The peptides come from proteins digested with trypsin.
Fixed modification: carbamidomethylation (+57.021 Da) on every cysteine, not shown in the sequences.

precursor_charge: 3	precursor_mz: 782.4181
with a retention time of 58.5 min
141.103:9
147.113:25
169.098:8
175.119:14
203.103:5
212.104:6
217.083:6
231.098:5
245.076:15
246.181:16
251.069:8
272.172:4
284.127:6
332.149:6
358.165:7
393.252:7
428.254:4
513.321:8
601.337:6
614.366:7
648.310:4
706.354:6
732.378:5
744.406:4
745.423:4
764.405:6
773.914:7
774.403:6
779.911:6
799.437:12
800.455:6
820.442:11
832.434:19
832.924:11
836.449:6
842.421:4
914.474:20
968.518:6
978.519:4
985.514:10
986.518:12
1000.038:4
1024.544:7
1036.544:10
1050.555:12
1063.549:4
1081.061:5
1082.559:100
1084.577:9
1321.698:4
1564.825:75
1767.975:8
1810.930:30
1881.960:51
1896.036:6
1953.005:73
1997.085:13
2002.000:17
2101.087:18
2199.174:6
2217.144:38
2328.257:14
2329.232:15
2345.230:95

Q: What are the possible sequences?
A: KGYTQQLAFRQPSSAFAAFVK (confidence 99%)

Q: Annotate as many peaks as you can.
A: 147.113 [y1], 169.098 [b2-NH3], 246.181 [y2], 393.252 [y3], 706.354 [b6], 820.442 [y15++], 832.434 [b15++], 1024.544 [y10], 1050.555 [b19++], 1321.698 [b11], 1767.975 [y16], 1810.930 [b16], 1881.960 [b17], 1896.036 [y17], 1953.005 [b18], 1997.085 [y18], 2199.174 [b20], 2217.144 [y20]

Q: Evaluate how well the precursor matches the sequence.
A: Computed m/z 782.4182, giving -0.1 ppm error.

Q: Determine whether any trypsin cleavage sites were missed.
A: Yes, 2; the enzyme did not cut after K1 and R10.

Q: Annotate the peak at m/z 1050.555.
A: That peak, m/z 1050.555, is b19++: the first 19 residues (KGYTQQLAFRQPSSAFAAF), charge 2+.